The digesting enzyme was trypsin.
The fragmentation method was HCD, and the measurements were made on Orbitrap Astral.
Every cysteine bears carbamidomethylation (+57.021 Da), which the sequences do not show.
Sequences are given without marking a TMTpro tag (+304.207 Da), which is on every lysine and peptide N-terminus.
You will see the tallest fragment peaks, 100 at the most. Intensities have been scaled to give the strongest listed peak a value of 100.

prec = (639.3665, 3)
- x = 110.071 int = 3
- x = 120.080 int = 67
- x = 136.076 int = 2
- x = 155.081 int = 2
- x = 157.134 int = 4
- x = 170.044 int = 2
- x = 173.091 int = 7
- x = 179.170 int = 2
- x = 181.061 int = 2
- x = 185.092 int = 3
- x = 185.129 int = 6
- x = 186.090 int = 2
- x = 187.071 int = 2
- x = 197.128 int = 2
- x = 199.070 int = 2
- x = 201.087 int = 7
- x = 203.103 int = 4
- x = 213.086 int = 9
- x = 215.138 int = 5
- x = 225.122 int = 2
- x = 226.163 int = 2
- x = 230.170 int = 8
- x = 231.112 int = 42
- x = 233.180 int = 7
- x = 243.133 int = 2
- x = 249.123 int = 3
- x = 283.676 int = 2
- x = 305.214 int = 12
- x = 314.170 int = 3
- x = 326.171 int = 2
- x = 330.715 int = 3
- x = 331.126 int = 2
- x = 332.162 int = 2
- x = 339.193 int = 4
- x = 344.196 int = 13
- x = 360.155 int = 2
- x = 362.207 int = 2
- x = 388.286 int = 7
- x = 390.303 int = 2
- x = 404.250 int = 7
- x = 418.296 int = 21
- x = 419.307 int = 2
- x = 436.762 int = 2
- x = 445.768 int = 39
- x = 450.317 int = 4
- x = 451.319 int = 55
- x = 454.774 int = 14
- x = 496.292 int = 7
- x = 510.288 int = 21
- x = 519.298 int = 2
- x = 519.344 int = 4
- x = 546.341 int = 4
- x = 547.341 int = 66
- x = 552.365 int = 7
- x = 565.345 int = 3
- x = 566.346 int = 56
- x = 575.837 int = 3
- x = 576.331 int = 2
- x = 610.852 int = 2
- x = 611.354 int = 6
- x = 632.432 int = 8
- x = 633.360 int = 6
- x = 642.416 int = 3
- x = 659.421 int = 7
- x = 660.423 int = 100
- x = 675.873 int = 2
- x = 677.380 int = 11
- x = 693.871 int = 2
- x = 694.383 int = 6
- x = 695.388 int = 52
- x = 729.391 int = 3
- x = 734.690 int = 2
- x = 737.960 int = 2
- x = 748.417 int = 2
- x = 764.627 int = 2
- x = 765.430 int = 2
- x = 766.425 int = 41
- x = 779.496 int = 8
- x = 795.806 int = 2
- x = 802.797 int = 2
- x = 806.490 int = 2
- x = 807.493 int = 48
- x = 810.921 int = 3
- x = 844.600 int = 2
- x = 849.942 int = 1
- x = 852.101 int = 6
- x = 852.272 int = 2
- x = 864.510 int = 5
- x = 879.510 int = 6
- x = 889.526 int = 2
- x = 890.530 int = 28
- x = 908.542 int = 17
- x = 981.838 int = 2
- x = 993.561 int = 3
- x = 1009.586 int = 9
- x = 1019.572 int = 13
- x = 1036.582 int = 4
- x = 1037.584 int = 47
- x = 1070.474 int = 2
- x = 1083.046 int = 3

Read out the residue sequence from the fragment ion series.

At charge 3+, a precursor m/z of 639.3665 gives a neutral mass of 1915.078 Da.

y series, read from the C-terminus, beginning at water plus a proton (19.018):
y1 451.319: +432.301 = K(+304.21)
y2 566.346: +115.027 = D
y3 695.388: +129.042 = E
y4 766.425: +71.037 = A
y5 879.510: +113.085 = L/I
Gap from the last y ion to MH+: 1036.57 = a gap (residues unknown)

b series | from N-terminus | start H+ (1.007):
b1 418.296: +417.289 = L/I with the terminal +304.21
b2 547.341: +129.045 = E
b3 660.423: +113.082 = L/I
b4 807.493: +147.070 = F
b5 908.542: +101.049 = T
b6 1037.584: +129.042 = E

LELFTELAEDK is the matched peptide, and its calculated mass is 1915.080 Da. The steps do not tell L from I, so the letters chosen there are not shown by the ladders.

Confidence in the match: 99%
Interpreted peaks: 660.423 is b3, 120.080 is imm F, 547.341 is b2, 566.346 is y2, 451.319 is y1, 695.388 is y3, 807.493 is b4, 1037.584 is b6, 231.112 is internal FT-H2O, 766.425 is y4, 890.530 is b5-H2O, 418.296 is b1, 908.542 is b5, 344.196 is internal LFT-H2O, 1019.572 is b6-H2O, 305.214 is cleaved tag, 677.380 is y3-H2O, 1009.586 is a6, 779.496 is a4, 632.432 is a3, 201.087 is internal AE, 173.091 is internal AE-CO, 879.510 is y5, 633.360 is parent-H2O+++, 185.129 is internal LA, 215.138 is internal EL-CO, 339.193 is y3-H2O++, 519.344 is a2, 157.134 is internal LA-CO, 642.416 is b3-H2O, 249.123 is internal FT, 314.170 is internal ELA, 283.676 is y2++, 243.133 is internal EL, 390.303 is a1, 226.163 is y1++, 225.122 is internal EL-H2O, 748.417 is y4-H2O, 362.207 is internal LFT